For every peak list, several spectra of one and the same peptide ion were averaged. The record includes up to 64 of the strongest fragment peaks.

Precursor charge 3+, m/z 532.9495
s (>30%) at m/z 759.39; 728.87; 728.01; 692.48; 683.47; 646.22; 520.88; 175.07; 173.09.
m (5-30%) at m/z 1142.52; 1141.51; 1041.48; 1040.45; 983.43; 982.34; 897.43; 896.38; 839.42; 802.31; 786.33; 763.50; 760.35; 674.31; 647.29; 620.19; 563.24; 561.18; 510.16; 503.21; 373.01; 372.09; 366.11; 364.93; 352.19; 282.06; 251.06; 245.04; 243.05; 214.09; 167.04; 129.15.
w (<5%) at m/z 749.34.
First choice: AAAELTGSHLDEVKR
Confidence in the match: secure, 99%
Share of listed intensity explained: 60%
Interpreted peaks: 175.07 -> y1 | 214.09 -> b3 | 520.88 -> y9^2 | 646.22 -> y5 | 647.29 -> y5 isotope | 683.47 -> y12-H2O^2 | 692.48 -> y12^2 | 728.01 -> y13^2 | 759.39 -> y6 | 760.35 -> y6 isotope | 763.50 -> y14^2 | 896.38 -> y7 | 897.43 -> y7 isotope | 1040.45 -> y9 | 1041.48 -> y9 isotope | 1141.51 -> y10 | 1142.52 -> y10 isotope

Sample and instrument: The sample analysed here came from Zea mays. Spectra were acquired by HCD fragmentation. Fragment tolerance: 0.5 m/z.